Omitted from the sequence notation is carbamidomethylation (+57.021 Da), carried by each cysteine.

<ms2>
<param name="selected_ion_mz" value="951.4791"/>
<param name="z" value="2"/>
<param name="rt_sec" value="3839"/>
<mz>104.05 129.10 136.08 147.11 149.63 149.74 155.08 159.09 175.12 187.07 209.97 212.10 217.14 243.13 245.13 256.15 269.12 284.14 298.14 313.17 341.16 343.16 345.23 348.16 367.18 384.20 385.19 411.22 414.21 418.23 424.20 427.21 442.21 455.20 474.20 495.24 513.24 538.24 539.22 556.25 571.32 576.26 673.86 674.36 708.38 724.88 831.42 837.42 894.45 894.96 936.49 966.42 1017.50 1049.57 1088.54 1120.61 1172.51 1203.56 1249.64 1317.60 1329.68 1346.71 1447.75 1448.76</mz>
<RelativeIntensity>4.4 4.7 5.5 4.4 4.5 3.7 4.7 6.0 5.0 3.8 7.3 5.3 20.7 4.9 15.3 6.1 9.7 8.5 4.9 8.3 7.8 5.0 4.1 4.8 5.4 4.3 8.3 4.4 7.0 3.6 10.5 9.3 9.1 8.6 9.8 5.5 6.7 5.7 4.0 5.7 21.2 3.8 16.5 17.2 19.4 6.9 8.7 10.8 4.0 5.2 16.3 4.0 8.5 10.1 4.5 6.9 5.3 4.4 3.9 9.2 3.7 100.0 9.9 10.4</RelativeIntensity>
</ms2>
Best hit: [Carbamyl]-AGPWTPEAIVEHPEAVR (prob. 85%)
Chemical formula: C85H128N24O26; Calculated monoisotopic mass: 1900.9432 Da; Bonds covered: 13 of 16; Protein: Betaine--homocysteine S-methyltransferase 1-like (LOC116294619, A0A6P8HSE7); Stretches of unproven order: G2-P3, P13-E14, A15-V16
Ion assignments: y12+ = 1346.71, y5+ = 571.32, y6+ = 708.38, y12++ M+1 = 674.36, y12++ = 673.86, y8+ = 936.49, y7+ = 837.42, y13+ M+1 = 1448.76, y9+ = 1049.57, y13+ = 1447.75, b3+ = 269.12, a4+ = 427.21, GPWT internal = 442.21, b4+ = 455.20, PW internal = 284.14, PWT internal = 385.19, GPW internal = 341.16, y10+ = 1120.61, PW-CO internal = 256.15, imm(W) = 159.09, b5+ = 556.25, b5-H2O+ = 538.24, PWT-H2O internal = 367.18, y16++ M+1 = 894.96, y1+ = 175.12, PEA internal = 298.14, GP internal = 155.08, PEAI internal = 411.22, y3+ = 345.23, y16++ = 894.45, y11+ = 1249.64, y12-NH3+ = 1329.68

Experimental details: Material from Actinia fragacea was analysed. Conditions of this sample: extract: SDT buffer protein extract, trypsin digest. The protease here was trypsin. Setup: Q Exactive HF, HCD.